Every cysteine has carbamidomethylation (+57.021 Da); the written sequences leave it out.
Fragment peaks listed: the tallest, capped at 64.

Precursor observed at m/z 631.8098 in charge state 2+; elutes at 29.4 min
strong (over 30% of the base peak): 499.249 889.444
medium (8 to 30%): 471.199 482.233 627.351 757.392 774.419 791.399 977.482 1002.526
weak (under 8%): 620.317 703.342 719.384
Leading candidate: EMIDFKPPTAN [confident]
Mods: none | Elemental formula: C56H87N13O18S | Calculated monoisotopic mass: 1261.6013 Da | Share of listed intensity explained: 87% | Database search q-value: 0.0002 | Precursor neutral mass: 1261.605 Da | Stretches of unproven order: E1-M2, P7-N11
Peak identities:
| m/z | ion |
|---|---|
| 471.199 | b4-18 |
| 482.233 | y5-17 |
| 499.249 | y5 |
| 627.351 | y6 |
| 757.392 | y7-17 |
| 774.419 | y7 |
| 889.444 | y8 |
| 1002.526 | y9 |

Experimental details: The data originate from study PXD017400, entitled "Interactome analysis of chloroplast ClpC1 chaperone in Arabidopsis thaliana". Sample source (organism): Arabidopsis thaliana. The sample: material: rosette leaf, StrepTactin affinity eluate. Protein digestion was performed with trypsin. Measured on Q Exactive.